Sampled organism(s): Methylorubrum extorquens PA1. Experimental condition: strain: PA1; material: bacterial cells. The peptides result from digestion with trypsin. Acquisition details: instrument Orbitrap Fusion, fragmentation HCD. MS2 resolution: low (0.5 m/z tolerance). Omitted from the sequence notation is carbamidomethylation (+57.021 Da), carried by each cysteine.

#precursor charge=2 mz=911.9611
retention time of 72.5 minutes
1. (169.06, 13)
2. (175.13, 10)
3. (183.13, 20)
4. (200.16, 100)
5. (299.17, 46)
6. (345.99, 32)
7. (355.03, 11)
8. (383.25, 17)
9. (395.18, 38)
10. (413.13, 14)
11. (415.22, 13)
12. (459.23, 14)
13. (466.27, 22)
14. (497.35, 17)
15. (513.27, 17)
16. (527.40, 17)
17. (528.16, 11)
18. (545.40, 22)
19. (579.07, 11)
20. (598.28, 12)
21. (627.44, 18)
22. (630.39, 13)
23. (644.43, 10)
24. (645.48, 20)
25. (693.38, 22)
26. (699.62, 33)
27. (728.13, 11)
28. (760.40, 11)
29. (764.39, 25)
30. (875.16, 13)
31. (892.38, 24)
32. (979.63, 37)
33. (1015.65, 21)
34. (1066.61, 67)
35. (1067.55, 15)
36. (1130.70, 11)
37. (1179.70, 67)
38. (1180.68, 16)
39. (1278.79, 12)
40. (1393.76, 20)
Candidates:
1. AQVMDVLSSQANLAGYR 99%
Chemical formula: C77H127N23O26S | Theoretical neutral mass: 1821.9043 Da | Precursor error: +1.8 ppm | Share of listed intensity explained: 69% | Backbone bonds with an ion: 13 of 16 | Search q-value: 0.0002 | Order not fixed by the main ion series: A1-Q2, N12-L13, G15-Y16
Peak annotations: y1 = 175.13; b2-NH3 = 183.13; b2 = 200.16; b3 = 299.17; y3 = 395.18; b4-NH3 = 413.13; y4 = 466.27; b5-H2O = 527.40; b5 = 545.40; b6-NH3 = 627.44; b6 = 644.43; y6 = 693.38; y7 = 764.39; y8 = 892.38; y9 = 979.63; y10 = 1066.61; y10 13C = 1067.55; b11 = 1130.70; y11 = 1179.70; y11 13C = 1180.68; y12 = 1278.79; y13 = 1393.76